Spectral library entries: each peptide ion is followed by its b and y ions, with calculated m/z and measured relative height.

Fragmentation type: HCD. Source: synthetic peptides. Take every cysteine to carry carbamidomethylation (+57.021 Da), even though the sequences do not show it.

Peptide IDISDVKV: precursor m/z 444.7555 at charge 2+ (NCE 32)
118.086,14 = y1
229.118,100 = b2
246.181,94 = y2
330.700,3 = y6++
342.202,4 = b3
345.250,42 = y3
460.277,16 = y4
544.261,2 = b5
547.309,55 = y5
660.393,55 = y6
775.420,81 = y7

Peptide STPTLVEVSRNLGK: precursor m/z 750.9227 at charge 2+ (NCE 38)
147.113,13 = y1
189.087,15 = b2
204.134,18 = y2
286.140,2 = b3
317.218,6 = y3
387.187,6 = b4
387.235,1 = y7++
431.261,6 = y4
451.756,3 = y8++
500.271,3 = b5
501.291,5 = y9++
557.833,11 = y10++
587.362,8 = y5
608.356,11 = y11++
656.883,30 = y12++
674.394,37 = y6
773.463,47 = y7
902.505,100 = y8
1001.574,100 = y9
1070.584,2 = b10
1114.658,46 = y10
1184.627,8 = b11
1215.706,25 = y11
1312.758,27 = y12
1354.733,2 = b13

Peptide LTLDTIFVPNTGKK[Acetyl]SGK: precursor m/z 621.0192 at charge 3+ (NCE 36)
147.113,2 = y1
204.134,2 = y2
215.139,29 = b2
291.166,4 = y3
374.222,1 = y7++
443.250,5 = b4
461.272,11 = y4
479.769,46 = y9++
529.304,5 = y10++
544.298,4 = b5
589.367,3 = y5
602.838,3 = y11++
646.388,9 = y6
659.380,2 = y12++
709.904,1 = y13++
747.436,13 = y7
767.417,2 = y14++
861.479,9 = y8
958.532,100 = y9
1057.600,12 = y10
1204.668,12 = y11

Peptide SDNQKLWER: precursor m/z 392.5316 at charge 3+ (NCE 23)
175.119,17 = y1
203.066,22 = b2
245.624,3 = y3++
304.162,10 = y2
366.214,14 = y5++
430.243,9 = y6++
487.264,100 = y7++
490.241,40 = y3
544.778,48 = y8++
603.325,21 = y4
731.420,10 = y5

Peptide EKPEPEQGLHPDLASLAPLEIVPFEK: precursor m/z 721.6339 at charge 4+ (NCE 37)
147.113,5 = y1
258.145,14 = b2
276.155,14 = y2
355.198,1 = b3
423.224,8 = y3
484.240,8 = b4
520.277,100 = y4
536.308,15 = y9++
573.283,3 = b10++
619.345,18 = y5
679.323,3 = b12++
732.429,11 = y6
735.865,5 = b13++
771.383,7 = b14++
814.899,10 = b15++
861.472,19 = y7
871.441,4 = b16++
906.960,7 = b17++
974.556,8 = y8
1071.609,7 = y9
1145.559,6 = b10

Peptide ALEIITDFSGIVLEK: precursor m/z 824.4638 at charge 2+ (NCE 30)
147.113,5 = y1
185.128,55 = b2
276.155,6 = y2
314.171,100 = b3
389.239,17 = y3
427.255,57 = b4
488.308,17 = y4
540.339,10 = b5
601.392,3 = y5
641.387,3 = b6
658.413,12 = y6
745.445,18 = y7
756.414,2 = b7
892.514,24 = y8
903.482,2 = b8
1007.541,30 = y9
1108.589,95 = y10
1160.620,2 = b11
1221.672,51 = y11
1334.757,14 = y12
1463.799,4 = y13

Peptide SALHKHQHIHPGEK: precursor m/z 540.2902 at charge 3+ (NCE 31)
147.113,22 = y1
159.076,22 = b2
276.155,6 = y2
333.177,11 = y3
401.720,6 = b7++
409.219,39 = b4
430.230,100 = y4
470.249,22 = b8++
473.249,11 = y8++
526.791,33 = b9++
537.314,17 = b5
541.778,39 = y9++
567.289,33 = y5
595.320,83 = b10++
605.826,44 = y10++
672.358,17 = b12++
674.355,94 = y11++
680.373,22 = y6
730.897,44 = y12++
736.879,44 = b13++
802.432,11 = b7
817.432,22 = y7
1052.575,11 = b9
1082.549,11 = y9